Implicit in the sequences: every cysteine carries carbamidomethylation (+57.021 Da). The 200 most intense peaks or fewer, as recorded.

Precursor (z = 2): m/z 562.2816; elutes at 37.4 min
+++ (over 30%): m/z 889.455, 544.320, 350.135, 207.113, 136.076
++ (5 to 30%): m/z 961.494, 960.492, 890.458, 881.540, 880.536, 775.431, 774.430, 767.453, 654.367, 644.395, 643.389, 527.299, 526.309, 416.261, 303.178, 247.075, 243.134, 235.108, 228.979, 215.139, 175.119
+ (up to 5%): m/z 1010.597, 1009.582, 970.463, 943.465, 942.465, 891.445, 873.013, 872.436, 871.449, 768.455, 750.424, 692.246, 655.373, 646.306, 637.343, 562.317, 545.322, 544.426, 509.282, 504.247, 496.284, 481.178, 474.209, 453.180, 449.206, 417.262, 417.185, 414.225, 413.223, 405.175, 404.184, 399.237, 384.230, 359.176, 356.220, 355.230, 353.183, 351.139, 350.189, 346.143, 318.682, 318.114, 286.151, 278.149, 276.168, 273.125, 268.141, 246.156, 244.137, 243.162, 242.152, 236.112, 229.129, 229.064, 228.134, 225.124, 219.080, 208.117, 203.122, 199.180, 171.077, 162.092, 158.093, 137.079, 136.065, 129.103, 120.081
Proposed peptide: YADMVQIGAR (confidence 0.99)
Molecular formula: C48H78N14O15S
Bond coverage: 9 of 9
Measured neutral mass: 1122.549 Da
Order not shown by the fragments: none
Peaks accounted for:
Y immonium 136.076
Y immonium isotope 137.079
y1-NH3 158.093
y1 175.119
a2 207.113
a2 isotope 208.117
DM-CO internal 219.080
VQ internal 228.134
y2-NH3 229.129
b2 235.108
b2 isotope 236.112
QI internal 242.152
y2 246.156
DM internal 247.075
y3-NH3 286.151
y3 303.178
ADM internal 318.114
DMV internal 346.143
b3 350.135
b3 isotope 351.139
MVQ internal 359.176
y4-NH3 399.237
y4 416.261
y4 isotope 417.262
a4 453.180
b4 481.178
y5-NH3 527.299
y5 544.320
y5 isotope 545.322
y6 643.389
y6 isotope 644.395
y7 774.430
y7 isotope 775.431
y8-H2O 871.449
y8-NH3 872.436
y8 889.455
y8 isotope 890.458
y9-NH3 943.465
y9 960.492
y9 isotope 961.494
Likely co-fragmented peptide: LEILQIHTR (2+), giving b2 243.134, y2 276.168, b3 356.220, y3 413.223, y4 526.309, y5 654.367, y6 767.453, y7 880.536, y8 1009.582

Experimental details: Conditions of this sample: organism: Metallosphaera javensis; material: whole cells; treatment: none (host monoculture). Digested with trypsin. Fragmentation: HCD; instrument: Orbitrap Exploris 480.